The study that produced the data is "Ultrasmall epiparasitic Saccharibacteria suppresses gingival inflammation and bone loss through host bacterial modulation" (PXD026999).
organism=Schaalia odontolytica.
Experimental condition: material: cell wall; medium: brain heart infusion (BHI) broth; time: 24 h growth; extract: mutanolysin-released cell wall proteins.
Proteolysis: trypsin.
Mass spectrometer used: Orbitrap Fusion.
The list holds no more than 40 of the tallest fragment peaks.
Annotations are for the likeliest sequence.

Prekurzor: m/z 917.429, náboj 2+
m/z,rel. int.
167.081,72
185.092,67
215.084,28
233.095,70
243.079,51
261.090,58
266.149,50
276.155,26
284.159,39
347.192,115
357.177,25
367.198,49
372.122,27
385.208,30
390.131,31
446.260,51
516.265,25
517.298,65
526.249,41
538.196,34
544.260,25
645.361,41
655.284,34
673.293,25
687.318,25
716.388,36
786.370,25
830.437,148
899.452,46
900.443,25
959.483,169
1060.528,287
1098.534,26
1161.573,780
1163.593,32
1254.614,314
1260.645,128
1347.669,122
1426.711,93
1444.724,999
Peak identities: 276.16: y2, 347.19: y3, 446.26: y4, 517.30: y5, 645.36: y6, 716.39: y7, 830.44: y8, 959.48: y9, 1060.53: y10, 1161.57: y11, 1260.65: y12, 1347.67: y13, 1444.72: y14, 261.09: b2, 390.13: b3, 673.29: b6, 1426.71: y14-H2O, 243.08: b2-H2O, 372.12: b3-H2O, 655.28: b6-H2O, 233.10: a2, 167.08: int(PS-H2O), 185.09: int(PS), 266.15: int(PSV-H2O), 284.16: int(PSV), 385.21: int(PSVT)
Top hit: EMEPSVTTENAQAVAEK
Assignment confidence: 99%
Modifications: none
Elemental formula: C75H124N20O31S
Calculated mass: 1832.8462 Da
Bonds covered: 14 of 16
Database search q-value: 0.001
Source protein: L,D-TPase catalytic domain-containing protein (APY09_04360, A0A0V8RZS1)